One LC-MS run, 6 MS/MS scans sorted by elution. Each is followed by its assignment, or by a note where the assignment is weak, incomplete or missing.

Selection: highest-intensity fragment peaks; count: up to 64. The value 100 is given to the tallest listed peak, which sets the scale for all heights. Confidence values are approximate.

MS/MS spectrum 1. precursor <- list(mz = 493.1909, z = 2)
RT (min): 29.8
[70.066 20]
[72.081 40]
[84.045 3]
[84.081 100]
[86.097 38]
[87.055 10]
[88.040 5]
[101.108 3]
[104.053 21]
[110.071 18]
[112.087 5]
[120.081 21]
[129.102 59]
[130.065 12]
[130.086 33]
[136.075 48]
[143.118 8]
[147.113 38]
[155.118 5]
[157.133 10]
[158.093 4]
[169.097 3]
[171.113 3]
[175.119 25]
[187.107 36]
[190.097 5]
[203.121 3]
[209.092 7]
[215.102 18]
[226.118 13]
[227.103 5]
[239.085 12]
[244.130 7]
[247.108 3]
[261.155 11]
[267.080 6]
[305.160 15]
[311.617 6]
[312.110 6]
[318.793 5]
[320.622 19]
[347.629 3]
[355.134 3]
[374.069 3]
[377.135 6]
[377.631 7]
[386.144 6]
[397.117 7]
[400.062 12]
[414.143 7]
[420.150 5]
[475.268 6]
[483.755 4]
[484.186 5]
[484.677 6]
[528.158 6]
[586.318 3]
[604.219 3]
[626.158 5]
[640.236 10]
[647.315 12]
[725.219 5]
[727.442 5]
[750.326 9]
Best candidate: not identified

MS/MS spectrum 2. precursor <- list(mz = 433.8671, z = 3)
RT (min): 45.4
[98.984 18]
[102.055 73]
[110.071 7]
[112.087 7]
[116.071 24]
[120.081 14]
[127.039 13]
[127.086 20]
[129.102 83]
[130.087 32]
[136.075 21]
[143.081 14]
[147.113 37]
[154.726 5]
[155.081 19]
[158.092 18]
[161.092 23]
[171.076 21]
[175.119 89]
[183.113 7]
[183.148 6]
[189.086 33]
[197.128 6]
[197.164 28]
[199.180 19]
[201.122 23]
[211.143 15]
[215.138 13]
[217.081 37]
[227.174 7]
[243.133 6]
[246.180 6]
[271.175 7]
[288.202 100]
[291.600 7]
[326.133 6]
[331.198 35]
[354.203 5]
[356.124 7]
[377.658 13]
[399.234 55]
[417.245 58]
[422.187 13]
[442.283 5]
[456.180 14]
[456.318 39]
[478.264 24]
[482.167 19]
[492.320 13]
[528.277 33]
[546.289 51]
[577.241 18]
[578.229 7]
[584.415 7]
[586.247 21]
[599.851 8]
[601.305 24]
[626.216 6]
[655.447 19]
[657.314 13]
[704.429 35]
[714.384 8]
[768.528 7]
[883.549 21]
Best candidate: unidentified

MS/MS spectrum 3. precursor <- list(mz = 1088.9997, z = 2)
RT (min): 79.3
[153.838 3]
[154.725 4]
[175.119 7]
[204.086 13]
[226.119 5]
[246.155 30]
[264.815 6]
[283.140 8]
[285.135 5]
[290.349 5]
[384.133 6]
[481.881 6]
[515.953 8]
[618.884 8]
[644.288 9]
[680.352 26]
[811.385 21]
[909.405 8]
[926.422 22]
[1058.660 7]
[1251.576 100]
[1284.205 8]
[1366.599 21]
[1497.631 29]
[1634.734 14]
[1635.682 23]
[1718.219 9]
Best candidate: GPQLFHMDPSGTFVQC[+71.0371]DAR, probability 90%
Annotation: 175.119 y1+, 226.119 internal PQ, 246.155 y2+, 283.140 b3+, 285.135 internal FH, 384.133 internal HMD, 680.352 b6+, 811.385 b7+, 909.405 b8-NH3+, 926.422 b8+, 1251.576 y11+, 1366.599 y12+, 1497.631 y13+, 1634.734 y14+

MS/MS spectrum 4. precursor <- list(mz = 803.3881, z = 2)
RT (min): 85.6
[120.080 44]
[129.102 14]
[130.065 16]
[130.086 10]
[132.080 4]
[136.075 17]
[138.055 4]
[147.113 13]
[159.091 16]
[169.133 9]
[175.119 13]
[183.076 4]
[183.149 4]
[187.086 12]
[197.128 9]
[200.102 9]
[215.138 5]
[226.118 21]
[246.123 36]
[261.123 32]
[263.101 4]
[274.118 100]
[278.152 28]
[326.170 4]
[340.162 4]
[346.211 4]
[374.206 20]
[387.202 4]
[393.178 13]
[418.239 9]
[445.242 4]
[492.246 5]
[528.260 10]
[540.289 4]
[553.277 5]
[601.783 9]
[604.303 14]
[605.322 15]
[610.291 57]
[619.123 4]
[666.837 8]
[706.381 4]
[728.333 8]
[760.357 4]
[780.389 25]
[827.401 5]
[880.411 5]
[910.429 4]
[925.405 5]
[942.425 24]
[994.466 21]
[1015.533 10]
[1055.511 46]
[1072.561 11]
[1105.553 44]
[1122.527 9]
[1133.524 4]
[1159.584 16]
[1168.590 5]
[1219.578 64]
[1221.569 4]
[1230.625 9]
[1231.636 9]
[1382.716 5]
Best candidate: SWLPQNC[+71.0371]TLVDMK, probability 99%
Annotation: 129.102 y1-H2O+, 130.086 y1-NH3+, 147.113 y1+, 159.091 immonium W, 197.128 internal TL-H2O, 215.138 internal TL, 226.118 internal PQ, 246.123 a2+, 261.123 y2-NH3+, 274.118 b2+, 278.152 y2+, 340.162 internal PQN, 387.202 b3+, 393.178 y3+, 492.246 y4+, 601.783 y10-NH3++, 605.322 y5+, 610.291 y10++, 666.837 y11++, 706.381 y6+, 728.333 internal PQNC[+71.0371]TL, 994.466 y8+, 1122.527 y9+, 1219.578 y10+

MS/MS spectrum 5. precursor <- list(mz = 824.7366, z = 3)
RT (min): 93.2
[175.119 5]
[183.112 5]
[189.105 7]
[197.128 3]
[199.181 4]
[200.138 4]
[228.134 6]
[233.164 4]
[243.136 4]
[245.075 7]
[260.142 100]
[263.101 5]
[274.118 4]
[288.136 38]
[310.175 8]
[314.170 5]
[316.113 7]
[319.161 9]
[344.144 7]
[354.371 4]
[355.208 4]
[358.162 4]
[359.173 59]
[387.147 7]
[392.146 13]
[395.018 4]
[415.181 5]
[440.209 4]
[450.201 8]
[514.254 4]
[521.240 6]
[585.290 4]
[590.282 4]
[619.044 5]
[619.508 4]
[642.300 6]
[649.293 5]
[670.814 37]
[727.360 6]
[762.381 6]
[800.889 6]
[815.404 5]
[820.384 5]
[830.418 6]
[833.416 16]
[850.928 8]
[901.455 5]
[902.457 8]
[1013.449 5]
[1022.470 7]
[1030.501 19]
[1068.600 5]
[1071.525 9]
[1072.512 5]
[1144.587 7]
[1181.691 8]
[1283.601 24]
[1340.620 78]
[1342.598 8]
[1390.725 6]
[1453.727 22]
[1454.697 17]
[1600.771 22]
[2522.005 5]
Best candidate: C[+71.0371]LAAEDVVFIGPDTHAIQAMGDK, probability 99%
Annotation: 245.075 internal ED, 260.142 a2+, 288.136 b2+, 314.170 internal DVV, 316.113 internal AED, 319.161 y3+, 344.144 internal EDV, 359.173 b3+, 387.147 internal AAED, 415.181 internal AEDV, 450.201 y4+, 521.240 y5+, 642.300 y12++, 649.293 y6+, 670.814 y13++, 727.360 y14++, 762.381 y7+, 800.889 y15++, 815.404 y8-H2O+, 820.384 b15++, 833.416 y8+, 1071.525 y10+, 1283.601 y12+, 1340.620 y13+, 1453.727 y14+, 1600.771 y15+

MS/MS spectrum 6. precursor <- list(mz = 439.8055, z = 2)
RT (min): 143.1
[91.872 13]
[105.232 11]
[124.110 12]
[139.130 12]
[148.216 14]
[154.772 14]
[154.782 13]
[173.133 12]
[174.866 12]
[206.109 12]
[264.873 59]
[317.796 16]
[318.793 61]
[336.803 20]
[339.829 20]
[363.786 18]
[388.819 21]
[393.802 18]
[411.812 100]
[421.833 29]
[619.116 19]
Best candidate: none found

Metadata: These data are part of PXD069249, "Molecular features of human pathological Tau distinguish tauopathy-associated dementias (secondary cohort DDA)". The biological source of the sample is Homo sapiens. Conditions of this sample: material: brain tissue, Brodmann area 39; extract: sarkosyl-insoluble fraction; clinical group: progressive supranuclear palsy. The protease used was trypsin. Mass spectrometer Q Exactive HF, fragmentation HCD.